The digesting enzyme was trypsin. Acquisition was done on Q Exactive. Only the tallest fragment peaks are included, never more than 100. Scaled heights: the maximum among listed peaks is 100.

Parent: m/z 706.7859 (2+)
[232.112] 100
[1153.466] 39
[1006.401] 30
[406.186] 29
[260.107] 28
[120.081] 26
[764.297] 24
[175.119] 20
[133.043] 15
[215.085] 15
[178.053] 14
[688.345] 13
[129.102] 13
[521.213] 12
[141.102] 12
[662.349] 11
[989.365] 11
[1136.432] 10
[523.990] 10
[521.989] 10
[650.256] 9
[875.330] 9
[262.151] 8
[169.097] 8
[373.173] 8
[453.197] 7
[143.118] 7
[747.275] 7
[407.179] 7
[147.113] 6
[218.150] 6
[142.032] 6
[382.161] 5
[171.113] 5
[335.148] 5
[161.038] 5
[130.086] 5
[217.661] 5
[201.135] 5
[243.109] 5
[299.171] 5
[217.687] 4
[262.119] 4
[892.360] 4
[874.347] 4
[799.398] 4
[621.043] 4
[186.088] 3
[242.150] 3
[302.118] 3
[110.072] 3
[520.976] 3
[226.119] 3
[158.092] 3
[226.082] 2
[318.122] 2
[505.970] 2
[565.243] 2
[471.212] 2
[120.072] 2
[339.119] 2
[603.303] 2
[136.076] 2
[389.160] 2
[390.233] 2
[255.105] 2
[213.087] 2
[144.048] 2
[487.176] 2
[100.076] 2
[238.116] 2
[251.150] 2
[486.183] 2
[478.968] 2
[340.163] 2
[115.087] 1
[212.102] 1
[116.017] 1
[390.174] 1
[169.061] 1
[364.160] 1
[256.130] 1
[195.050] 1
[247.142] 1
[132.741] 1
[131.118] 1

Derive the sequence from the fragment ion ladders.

The precursor, m/z 706.7859 with charge state 2+, has neutral mass 1411.557 Da.

y ladder (C-terminus first), start = water + proton (19.018):
y1 175.119: +156.101 = R
y2 335.148: +160.029 = C(+57.02)
y3 406.186: +71.038 = A
y5 650.256: +244.070 = maybe D + E, or M(+15.99) + P; order not shown
y6 764.297: +114.041 = N
y8 1006.401: +242.104 = maybe N + Q; order not shown
y9 1153.466: +147.065 = F
Remainder from the last y ion to MH+: 259.10 = maybe C(+57.02) + V, or M + Q; order not shown

b series | from N-terminus | start H+ (1.007):
b2 260.107: +259.100 = maybe C(+57.02) + V, or M + Q; order not shown
b3 407.179: +147.072 = F
b4 521.213: +114.034 = N
b 892.360: +371.147 = an open gap

b 521.213 plus y 764.297 differs from the neutral mass plus two protons by 128.06 = Q
b 892.360 plus y 650.256 differs from the neutral mass plus two protons by 129.04 = E
b 892.360 plus y 406.186 differs from the neutral mass plus two protons by 115.03 = D

Sequence with mass gaps: <259.100>FNQNEDAC[+57.0215]R.

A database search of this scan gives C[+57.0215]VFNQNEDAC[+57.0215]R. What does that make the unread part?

C[+57.0215]V accounts for the 259.100 gap (calc. 259.099).
Its calculated mass is 1411.561 Da, and the precursor gives 1411.557.

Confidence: 0.99
Annotated peaks:
- 120.081: immonium F
- 133.043: a1
- 158.092: y1-NH3
- 175.119: y1
- 232.112: a2
- 243.109: int NQ
- 247.142: int VF
- 260.107: b2
- 262.119: int FN
- 318.122: y2-NH3
- 335.148: y2
- 389.160: b3-H2O
- 390.174: int FNQ
- 406.186: y3
- 407.179: b3
- 487.176: int QNED
- 521.213: b4
- 650.256: y5
- 747.275: y6-NH3
- 764.297: y6
- 874.347: b7-H2O
- 875.330: b7-NH3
- 892.360: b7
- 989.365: b8-H2O
- 1006.401: y8
- 1136.432: y9-NH3
- 1153.466: y9